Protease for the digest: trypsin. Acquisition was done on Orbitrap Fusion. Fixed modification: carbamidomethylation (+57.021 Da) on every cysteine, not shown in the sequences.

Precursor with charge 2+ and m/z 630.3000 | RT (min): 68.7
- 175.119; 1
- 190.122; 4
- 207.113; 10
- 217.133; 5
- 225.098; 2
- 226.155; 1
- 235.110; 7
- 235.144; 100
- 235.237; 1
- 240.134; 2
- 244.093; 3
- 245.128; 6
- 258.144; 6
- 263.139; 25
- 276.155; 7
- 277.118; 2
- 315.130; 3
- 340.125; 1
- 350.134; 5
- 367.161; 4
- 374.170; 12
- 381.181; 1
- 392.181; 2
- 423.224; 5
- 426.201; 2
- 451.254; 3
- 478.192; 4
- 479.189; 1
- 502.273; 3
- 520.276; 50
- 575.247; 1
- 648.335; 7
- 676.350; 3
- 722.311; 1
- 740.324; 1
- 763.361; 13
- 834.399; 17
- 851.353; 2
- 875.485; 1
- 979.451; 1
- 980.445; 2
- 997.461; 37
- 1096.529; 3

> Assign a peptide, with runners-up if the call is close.
YVYADQPFEK (near certain)

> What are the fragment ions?
internal YA-28 207.113 | internal YA 235.110 | a2 235.144 | internal DQ 244.093 | b2-18 245.128 | y2-18 258.144 | b2 263.139 | y2 276.155 | internal FE 277.118 | internal ADQ 315.130 | internal YAD 350.134 | internal PFE 374.170 | y3 423.224 | b3 426.201 | internal YADQ 478.192 | y4 520.276 | y5 648.335 | b6-18 722.311 | b6 740.324 | y6 763.361 | y7 834.399 | y8-18 979.451 | y8 997.461 | y9 1096.529

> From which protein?
Sulfonate ABC transporter, periplasmic sulfonate-binding protein (SPO3620, Q5LME3, Ruegeria pomeroyi), residues 275 to 284.

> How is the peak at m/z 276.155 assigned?
m/z 276.155 represents y2, namely the last 2 residues (EK), charge 1+.

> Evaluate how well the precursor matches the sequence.
Theoretical m/z = 630.3008, thus error = -1.2 ppm.